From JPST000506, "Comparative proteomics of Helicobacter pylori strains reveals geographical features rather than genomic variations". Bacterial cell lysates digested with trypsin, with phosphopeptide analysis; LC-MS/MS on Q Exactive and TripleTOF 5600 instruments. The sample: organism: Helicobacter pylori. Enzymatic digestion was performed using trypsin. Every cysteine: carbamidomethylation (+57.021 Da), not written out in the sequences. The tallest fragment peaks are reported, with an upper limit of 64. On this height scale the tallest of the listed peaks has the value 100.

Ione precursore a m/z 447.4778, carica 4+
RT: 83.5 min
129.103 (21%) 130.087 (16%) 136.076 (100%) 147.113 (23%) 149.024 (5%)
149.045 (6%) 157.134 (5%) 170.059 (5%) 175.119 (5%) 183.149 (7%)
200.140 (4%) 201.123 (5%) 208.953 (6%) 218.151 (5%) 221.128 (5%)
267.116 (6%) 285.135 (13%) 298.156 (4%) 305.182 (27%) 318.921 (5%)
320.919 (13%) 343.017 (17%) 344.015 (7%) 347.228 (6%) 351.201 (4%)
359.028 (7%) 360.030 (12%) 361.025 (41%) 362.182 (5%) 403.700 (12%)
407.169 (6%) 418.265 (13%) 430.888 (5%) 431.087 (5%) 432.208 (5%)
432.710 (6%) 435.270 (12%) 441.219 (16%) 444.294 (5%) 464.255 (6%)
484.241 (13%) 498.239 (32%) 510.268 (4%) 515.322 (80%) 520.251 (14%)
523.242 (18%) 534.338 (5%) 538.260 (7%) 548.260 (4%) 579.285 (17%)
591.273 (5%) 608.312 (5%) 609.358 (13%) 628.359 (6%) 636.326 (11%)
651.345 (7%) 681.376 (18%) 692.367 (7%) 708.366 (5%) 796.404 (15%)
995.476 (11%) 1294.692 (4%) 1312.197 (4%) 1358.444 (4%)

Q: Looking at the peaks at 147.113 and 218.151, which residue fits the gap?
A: The step is 71.038; alanine (A) has residue mass 71.037 and matches it.

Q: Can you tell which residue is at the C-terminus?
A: It is lysine (K).

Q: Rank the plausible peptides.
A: HFTHLSTGNYNPLSAK [0.99]

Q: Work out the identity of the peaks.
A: Y immonium (136.076) | y5 (515.322) | b9 2+ (498.239) | y3 (305.182) | y1 (147.113) | y1-H2O (129.103) | b4 (523.242) | y1-NH3 (130.087) | b8 2+ (441.219) | y4 (418.265) | b2 (285.135) | b7-H2O 2+ (403.700) | b5 (636.326) | b9 (995.476) | b8-H2O 2+ (432.208) | y2 (218.151) | y2-NH3 (201.123) | b6 2+ (362.182) | y2-H2O (200.140)
Looks chimeric with: AEHSILLDM(ox)GIK [z=3] - y4 (464.255) | b5 (538.260) | y5 (579.285) | b6 (651.345) | y6 (692.367)